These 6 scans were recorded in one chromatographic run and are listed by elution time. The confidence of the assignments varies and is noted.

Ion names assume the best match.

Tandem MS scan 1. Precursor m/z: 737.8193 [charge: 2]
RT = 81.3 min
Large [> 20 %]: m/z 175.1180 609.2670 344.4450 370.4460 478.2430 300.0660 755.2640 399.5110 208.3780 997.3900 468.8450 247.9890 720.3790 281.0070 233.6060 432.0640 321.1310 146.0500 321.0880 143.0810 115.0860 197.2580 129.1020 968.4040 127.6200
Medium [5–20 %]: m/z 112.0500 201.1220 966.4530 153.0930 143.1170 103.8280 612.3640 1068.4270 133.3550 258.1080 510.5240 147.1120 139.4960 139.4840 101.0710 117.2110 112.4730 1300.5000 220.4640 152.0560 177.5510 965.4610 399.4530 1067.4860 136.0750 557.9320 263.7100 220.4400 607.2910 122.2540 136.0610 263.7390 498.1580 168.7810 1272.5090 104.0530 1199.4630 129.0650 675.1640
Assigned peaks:
y1 +R: 175.12
y4 +AMT: 478.24
y5 +E: 607.29
y6 +I: 720.38
y11²⁺: 609.27
b2 +AA: 143.08
b3 +D: 258.11
b8: 755.26
b10 +IE: 997.39
b11 +A: 1068.43
b12 +M: 1199.46
b13 +T: 1300.50
y9-NH3: 968.40
a2: 115.09
immonium M: 104.05
Interpretation: AADMTGADIEAMTR and a sodium ion in place of a proton (+21.982 Da), position not fixed by the fragments 0.90

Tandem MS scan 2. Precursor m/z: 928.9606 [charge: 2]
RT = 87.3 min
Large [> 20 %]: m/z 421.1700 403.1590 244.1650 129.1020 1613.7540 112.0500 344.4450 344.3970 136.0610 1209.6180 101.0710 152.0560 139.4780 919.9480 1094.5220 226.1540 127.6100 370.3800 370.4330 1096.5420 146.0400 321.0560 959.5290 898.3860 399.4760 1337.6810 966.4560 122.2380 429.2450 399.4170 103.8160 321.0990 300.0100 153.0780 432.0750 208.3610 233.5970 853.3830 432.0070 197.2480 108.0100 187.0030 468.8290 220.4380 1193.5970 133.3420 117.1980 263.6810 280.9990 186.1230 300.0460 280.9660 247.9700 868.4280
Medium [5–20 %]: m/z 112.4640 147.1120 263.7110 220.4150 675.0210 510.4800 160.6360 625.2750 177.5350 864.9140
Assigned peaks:
y1 +K: 147.11
y2 +P: 244.17
y9: 959.53
y10 +D(na): 1096.54
y11 +L: 1209.62
y12 +Q: 1337.68
b3 +EYQ: 421.17
b7: 898.39
b14: 1613.75
y1-H2O: 129.10
y2-H2O: 226.15
b3-H2O: 403.16
prec-H2O²⁺: 919.95
immonium Q: 101.07
Interpretation: EYQVQLDIAMQSGKPK with a sodium ion in place of a proton (+21.982 Da); the site is not settled 0.40

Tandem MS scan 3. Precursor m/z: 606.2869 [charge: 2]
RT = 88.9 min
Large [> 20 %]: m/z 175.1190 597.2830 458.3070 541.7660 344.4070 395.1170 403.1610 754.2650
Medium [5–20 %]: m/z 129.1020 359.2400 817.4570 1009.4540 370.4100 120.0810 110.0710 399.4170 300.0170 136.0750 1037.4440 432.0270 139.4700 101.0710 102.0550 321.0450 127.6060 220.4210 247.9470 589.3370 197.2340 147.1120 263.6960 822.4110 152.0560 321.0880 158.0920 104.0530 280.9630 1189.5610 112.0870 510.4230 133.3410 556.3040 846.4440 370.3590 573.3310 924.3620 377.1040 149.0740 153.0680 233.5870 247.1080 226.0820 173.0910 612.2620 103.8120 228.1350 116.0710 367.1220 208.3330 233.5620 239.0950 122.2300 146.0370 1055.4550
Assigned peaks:
y1 +R: 175.12
y3 +AL: 359.24
y4 +V: 458.31
y5 +D: 573.33
y7 +PF: 817.46
y9²⁺ +NE(na): 541.77
b3 +ENE(na): 395.12
b6 +PFD: 754.27
b8 +VA: 924.36
y1-NH3: 158.09
y5-NH3: 556.30
b2-H2O: 226.08
b3-H2O: 377.10
a1: 102.06
a3: 367.12
prec-H2O²⁺: 597.28
immonium R-NH3: 112.09
immonium F: 120.08
Interpretation: ENEPFDVALR with a sodium ion in place of a proton (+21.982 Da); the site is not settled 0.90

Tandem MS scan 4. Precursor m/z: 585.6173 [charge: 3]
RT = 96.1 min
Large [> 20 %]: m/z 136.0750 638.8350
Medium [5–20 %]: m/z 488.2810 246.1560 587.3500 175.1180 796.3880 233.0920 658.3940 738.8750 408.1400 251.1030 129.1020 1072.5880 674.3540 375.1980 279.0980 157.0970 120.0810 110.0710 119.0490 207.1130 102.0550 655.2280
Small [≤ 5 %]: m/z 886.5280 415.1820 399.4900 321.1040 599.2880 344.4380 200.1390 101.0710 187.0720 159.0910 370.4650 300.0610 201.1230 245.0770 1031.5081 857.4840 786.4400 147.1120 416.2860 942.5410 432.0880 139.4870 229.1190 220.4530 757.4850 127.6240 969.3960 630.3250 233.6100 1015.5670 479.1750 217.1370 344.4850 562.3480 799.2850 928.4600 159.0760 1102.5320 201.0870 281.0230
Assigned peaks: no assignments
Interpretation: not identified

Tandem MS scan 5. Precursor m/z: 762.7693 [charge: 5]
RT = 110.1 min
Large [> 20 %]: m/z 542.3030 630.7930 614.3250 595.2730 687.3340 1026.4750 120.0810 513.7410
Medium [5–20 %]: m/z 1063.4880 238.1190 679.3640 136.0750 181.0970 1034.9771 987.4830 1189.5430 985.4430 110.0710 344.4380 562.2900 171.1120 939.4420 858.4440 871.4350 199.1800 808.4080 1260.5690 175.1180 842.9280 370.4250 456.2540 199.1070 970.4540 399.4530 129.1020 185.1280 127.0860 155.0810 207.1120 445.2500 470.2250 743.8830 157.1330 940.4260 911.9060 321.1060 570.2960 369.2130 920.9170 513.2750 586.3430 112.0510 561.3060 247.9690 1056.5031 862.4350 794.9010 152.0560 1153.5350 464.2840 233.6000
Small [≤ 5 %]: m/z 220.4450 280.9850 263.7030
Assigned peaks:
y1 +R: 175.12
y5: 445.25
y6 +P: 542.30
y7 +H: 679.36
y8 +E: 808.41
y9 +M: 939.44
y9²⁺: 470.23
y10 +S: 1026.48
y10²⁺: 513.74
y11 +Y: 1189.54
y11²⁺: 595.27
y12 +A: 1260.57
y12²⁺: 630.79
y13²⁺ +I: 687.33
y14²⁺ +L: 743.88
y16²⁺ +PT: 842.93
y16³⁺: 562.29
y17²⁺ +G: 871.44
b4: 456.25
b5 +G: 513.28
b6 +T: 614.33
b8 +PF: 858.44
b9 +E: 987.48
b14²⁺: 911.91
b15²⁺ +F: 985.44
b16²⁺ +V: 1034.98
b17²⁺ +G: 1063.49
y17-H2O²⁺: 862.44
b9-NH3: 970.45
b19-H2O²⁺: 1153.54
int(GP-CO): 127.09
int(GP): 155.08
int(IA-CO): 157.13
int(AV): 171.11
int(TP-H2O): 181.10
int(IA): 185.13
int(TP): 199.11
int(GPTL): 369.21
immonium H: 110.07
immonium F: 120.08
immonium Y: 136.08
Interpretation: RAVEGTPFEC(gsh)LKDAFVGPTLIAYSMEHPGAAAR 0.85

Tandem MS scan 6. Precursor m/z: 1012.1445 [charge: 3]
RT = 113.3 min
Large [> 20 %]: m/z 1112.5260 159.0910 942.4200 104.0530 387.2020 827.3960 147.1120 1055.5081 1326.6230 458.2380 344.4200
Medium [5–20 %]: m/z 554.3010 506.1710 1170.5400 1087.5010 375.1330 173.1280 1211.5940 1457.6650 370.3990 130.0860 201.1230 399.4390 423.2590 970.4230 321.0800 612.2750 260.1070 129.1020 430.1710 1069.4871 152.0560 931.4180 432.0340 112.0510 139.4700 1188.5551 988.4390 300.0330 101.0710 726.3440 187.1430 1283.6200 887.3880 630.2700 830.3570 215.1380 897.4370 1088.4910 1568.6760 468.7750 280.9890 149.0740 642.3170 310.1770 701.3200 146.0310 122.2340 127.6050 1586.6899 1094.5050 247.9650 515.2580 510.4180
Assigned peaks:
y1 +K: 147.11
y2 +Y: 310.18
y3 +L: 423.26
y4 +M: 554.30
y6 +GD: 726.34
y7 +T: 827.40
y8 +D: 942.42
y9 +L: 1055.51
y10 +G: 1112.53
y11 +V: 1211.59
y12 +D: 1326.62
y13 +M: 1457.67
b2 +SL: 201.12
b3 +W: 387.20
b4 +A: 458.24
b5 +G: 515.26
b7 +DA: 701.32
b8 +E: 830.36
b9 +T: 931.42
b10 +G: 988.44
b11 +V: 1087.50
b12 +T: 1188.56
y1-H2O: 129.10
y1-NH3: 130.09
y10-H2O: 1094.51
y14-NH3: 1568.68
b6-H2O: 612.28
b10-H2O: 970.42
b11-H2O: 1069.49
b12-H2O: 1170.54
b13-H2O: 1283.62
a2: 173.13
int(TI-CO): 187.14
int(TI): 215.14
int(QM): 260.11
int(QMD): 375.13
int(WAGD): 430.17
immonium Q: 101.07
immonium M: 104.05
immonium W: 159.09
Interpretation: SLWAGDAETGVTIM(ox)QMDVGLDTGDMLYK at M+1 0.85

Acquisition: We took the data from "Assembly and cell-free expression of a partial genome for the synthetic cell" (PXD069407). The sample: material: cell-free expression reaction (PURE system); time: 16 h at 37 °C; extract: tryptic digest. Digested with trypsin. Instrument = Q Exactive.